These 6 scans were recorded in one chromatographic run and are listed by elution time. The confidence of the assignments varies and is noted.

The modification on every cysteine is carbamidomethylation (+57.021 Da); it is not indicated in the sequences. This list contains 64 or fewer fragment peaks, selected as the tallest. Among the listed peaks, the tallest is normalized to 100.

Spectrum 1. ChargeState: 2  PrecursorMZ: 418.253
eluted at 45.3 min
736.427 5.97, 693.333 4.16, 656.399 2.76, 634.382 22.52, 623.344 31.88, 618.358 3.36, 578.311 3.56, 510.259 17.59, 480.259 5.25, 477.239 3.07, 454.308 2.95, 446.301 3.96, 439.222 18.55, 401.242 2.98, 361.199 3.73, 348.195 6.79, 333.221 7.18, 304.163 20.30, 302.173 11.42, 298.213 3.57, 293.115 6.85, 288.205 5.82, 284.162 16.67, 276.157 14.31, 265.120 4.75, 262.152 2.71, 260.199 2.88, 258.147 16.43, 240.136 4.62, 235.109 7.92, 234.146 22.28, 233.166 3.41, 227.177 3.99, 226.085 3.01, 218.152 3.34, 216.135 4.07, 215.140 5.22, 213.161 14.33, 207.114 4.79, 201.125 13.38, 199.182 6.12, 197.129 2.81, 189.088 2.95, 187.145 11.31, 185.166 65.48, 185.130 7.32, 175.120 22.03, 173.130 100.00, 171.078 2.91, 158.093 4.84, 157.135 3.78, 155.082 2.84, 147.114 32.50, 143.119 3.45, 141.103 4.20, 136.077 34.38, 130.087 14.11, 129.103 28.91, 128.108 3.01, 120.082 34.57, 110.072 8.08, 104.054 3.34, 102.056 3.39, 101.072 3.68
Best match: VILAYEK
Posterior probability: 98%
Explained intensity: 42%; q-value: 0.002
Labelled peaks: 102.056 imm(E), 129.103 y1-18, 130.087 y1-17, 136.077 imm(Y), 147.114 y1, 185.166 a2, 213.161 b2, 258.147 y2-18, 276.157 y2, 298.213 internal-ILA, 348.195 internal-LAY, 439.222 y3, 477.239 internal-LAYE, 510.259 y4, 623.344 y5, 736.427 y6

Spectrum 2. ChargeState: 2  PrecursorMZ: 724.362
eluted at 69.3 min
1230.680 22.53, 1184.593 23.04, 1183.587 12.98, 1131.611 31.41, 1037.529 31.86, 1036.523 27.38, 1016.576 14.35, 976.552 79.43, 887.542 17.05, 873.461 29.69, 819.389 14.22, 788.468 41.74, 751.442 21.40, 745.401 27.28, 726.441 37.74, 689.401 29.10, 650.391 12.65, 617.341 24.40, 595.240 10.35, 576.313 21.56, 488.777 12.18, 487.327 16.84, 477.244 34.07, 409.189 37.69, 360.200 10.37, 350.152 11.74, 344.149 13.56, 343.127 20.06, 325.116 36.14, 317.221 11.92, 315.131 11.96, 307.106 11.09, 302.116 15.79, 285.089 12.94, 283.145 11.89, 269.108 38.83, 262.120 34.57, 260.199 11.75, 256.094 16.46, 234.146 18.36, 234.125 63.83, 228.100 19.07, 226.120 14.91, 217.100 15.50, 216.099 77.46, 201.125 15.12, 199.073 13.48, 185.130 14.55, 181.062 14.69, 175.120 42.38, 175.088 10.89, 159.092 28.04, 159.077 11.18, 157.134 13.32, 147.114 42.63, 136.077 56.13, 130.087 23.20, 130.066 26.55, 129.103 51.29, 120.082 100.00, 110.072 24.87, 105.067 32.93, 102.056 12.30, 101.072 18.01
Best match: unknown

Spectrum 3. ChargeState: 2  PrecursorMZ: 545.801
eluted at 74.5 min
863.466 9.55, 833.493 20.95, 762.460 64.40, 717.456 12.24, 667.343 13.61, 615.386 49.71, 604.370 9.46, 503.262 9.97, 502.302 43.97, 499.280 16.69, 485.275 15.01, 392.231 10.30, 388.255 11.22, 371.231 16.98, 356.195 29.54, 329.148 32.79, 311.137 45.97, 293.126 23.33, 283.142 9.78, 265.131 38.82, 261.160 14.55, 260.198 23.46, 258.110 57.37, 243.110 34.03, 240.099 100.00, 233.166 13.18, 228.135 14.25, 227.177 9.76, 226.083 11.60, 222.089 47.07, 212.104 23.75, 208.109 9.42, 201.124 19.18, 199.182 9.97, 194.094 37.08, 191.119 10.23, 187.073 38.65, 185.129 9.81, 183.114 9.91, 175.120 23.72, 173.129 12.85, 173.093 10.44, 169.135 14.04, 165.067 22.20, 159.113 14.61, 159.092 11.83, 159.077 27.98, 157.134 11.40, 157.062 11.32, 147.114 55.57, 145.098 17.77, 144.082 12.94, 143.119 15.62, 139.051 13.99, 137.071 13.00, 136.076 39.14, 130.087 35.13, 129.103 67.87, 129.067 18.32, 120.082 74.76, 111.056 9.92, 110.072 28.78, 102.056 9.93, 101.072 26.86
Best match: AQEFLNIQK
Posterior probability: 65%
Lower-ranked matches: AQEFLNQIK, 15%; anything else, 20%
The order of two neighbouring residues is in doubt.
Labelled peaks for the first candidate: 101.072 imm(Q), 102.056 imm(E), 120.082 imm(F), 129.103 y1-18, 130.087 y1-17, 147.114 y1, 311.137 b3-18, 329.148 b3, 356.195 internal-NIQ, 371.231 y3-17, 388.255 y3, 485.275 y4-17, 502.302 y4, 615.386 y5, 762.460 y6

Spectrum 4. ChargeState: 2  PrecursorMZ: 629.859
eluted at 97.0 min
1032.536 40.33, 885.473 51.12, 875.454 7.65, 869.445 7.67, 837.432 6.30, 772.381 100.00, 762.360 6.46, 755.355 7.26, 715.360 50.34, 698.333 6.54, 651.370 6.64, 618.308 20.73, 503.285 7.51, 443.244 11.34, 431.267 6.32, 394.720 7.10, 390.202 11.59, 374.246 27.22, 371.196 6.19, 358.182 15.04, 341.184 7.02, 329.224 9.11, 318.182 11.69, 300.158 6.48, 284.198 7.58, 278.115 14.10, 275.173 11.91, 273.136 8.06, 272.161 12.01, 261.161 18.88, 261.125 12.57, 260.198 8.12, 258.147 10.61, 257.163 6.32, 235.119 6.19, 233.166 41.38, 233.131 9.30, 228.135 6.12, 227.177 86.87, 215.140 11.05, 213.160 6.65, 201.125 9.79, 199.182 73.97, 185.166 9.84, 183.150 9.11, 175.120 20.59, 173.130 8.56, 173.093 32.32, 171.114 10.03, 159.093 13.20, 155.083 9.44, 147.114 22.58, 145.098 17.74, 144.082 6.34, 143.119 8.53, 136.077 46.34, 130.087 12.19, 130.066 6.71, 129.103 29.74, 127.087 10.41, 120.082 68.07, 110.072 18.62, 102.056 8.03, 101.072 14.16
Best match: IIFIGPPGSAMR
Posterior probability: 85%
Lower-ranked matches: anything else, 15%
Explained intensity: 58%; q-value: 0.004
Labelled peaks: 120.082 imm(F), 127.087 internal-GP-28, 143.119 internal-IG-28, 155.083 internal-GP, 171.114 internal-IG, 175.120 y1, 199.182 a2, 227.177 b2, 233.166 internal-IF-28, 261.161 internal-IF, 318.182 internal-FIG, 358.182 y7^2, 374.246 b3, 431.267 internal-IFIG, 618.308 y6, 698.333 y7-17, 715.360 y7, 755.355 y8-17, 772.381 y8, 885.473 y9, 1032.536 y10

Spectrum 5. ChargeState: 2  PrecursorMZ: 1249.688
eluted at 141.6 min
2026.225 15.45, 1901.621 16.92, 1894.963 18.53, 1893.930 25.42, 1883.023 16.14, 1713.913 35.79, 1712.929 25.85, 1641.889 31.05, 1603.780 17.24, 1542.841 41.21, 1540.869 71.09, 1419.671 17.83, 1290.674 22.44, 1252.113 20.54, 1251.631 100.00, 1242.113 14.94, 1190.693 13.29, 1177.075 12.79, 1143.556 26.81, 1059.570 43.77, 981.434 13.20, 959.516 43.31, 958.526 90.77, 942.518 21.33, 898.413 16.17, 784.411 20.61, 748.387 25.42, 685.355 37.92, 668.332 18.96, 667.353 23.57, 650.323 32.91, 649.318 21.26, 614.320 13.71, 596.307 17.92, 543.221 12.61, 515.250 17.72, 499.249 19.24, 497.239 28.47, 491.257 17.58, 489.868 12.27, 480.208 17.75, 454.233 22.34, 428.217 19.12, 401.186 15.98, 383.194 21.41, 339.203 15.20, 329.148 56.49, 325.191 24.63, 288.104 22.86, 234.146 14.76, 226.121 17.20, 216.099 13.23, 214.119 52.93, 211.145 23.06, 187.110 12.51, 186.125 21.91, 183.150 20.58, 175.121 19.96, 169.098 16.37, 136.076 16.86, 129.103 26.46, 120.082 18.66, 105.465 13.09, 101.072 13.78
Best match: no confident match

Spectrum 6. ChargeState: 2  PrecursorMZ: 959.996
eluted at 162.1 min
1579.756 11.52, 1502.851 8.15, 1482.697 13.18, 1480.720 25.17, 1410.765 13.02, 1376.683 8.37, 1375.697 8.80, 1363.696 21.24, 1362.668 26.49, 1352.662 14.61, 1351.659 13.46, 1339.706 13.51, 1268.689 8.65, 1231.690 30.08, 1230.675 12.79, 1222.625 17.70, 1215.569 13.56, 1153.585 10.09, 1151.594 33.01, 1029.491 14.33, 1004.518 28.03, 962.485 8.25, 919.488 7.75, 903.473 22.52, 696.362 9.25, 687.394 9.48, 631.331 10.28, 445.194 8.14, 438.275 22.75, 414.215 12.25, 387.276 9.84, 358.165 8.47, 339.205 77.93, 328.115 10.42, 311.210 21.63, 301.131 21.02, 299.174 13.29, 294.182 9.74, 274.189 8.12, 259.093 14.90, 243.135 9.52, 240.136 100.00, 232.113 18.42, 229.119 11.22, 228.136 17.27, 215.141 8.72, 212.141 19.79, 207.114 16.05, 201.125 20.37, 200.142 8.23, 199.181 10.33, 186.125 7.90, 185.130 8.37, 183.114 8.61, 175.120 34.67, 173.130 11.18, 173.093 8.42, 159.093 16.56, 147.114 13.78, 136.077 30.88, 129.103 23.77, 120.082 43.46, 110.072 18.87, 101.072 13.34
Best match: no confident match

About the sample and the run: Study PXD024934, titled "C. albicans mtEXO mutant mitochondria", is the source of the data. Species: Candida albicans. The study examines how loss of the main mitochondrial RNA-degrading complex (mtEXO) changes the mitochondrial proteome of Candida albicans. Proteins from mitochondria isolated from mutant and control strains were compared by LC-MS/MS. Experimental condition: material: isolated mitochondria; extract: FASP trypsin digest. The protease here was trypsin. Run on LTQ Orbitrap Elite, fragmented with HCD.